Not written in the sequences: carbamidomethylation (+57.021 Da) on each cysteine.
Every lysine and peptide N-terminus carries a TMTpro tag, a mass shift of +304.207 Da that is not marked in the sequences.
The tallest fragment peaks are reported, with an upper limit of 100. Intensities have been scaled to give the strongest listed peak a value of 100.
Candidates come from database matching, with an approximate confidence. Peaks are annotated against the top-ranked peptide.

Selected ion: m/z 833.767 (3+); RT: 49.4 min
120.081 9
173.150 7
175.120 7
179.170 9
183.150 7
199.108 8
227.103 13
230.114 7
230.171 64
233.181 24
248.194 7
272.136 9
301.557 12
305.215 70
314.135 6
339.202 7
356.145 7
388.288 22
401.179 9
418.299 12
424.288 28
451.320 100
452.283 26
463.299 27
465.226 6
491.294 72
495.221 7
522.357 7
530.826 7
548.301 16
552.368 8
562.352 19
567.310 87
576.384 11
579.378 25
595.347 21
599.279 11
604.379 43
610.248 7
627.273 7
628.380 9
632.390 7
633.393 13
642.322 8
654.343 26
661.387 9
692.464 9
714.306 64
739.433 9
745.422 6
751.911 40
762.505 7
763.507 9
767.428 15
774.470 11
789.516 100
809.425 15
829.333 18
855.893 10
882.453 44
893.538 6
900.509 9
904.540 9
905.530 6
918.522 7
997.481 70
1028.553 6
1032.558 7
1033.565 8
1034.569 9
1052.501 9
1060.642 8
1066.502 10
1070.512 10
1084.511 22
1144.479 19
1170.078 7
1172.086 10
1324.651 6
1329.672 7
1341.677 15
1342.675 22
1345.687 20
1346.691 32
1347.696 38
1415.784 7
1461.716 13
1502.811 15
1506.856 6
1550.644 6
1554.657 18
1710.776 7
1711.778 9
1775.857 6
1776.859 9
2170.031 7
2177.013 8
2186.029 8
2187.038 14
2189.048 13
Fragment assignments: 451.32 is y1 | 579.38 is y2 | 692.46 is y3 | 789.52 is y4 | 904.54 is y5 | 1060.64 is y6 | 530.83 is y6 2+ | 595.35 is y7 2+ | 1415.78 is y9 | 1502.81 is y10 | 751.91 is y10 2+ | 809.43 is y11 2+ | 452.28 is b1 | 567.31 is b2 | 654.34 is b3 | 767.43 is b4 | 882.45 is b5 | 997.48 is b6 | 1084.51 is b7 | 1710.78 is b12 | 855.89 is b12 2+ | 562.35 is y2-NH3 | 1066.50 is b7-H2O | 424.29 is a1 | 739.43 is a4 | 199.11 is internal-PE-CO | 227.10 is internal-PE | 272.14 is internal-RD | 314.14 is internal-SPE | 339.20 is internal-PLQ | 356.15 is internal-PEE | 401.18 is internal-ERD | 627.27 is internal-PEERD | 120.08 is F immonium | 305.22 is intact tag | 1711.78 is b12 isotope
Peptide call: FDSLDDSPEERDPLQK
Certainty: 99%
Modified residues: only the fixed ones; Chemical formula: C96[13C]14H173N23[15N]4O38; Matched intensity: 49%; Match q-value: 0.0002; Residues whose order the peaks leave open: P8-E9

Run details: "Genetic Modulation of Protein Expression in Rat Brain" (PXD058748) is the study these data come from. Sample organism: Rattus norvegicus. Conditions of this sample: material: whole brain. Peptides were generated by digestion with trypsin. MS2 spectra: HCD, acquired on Orbitrap Fusion.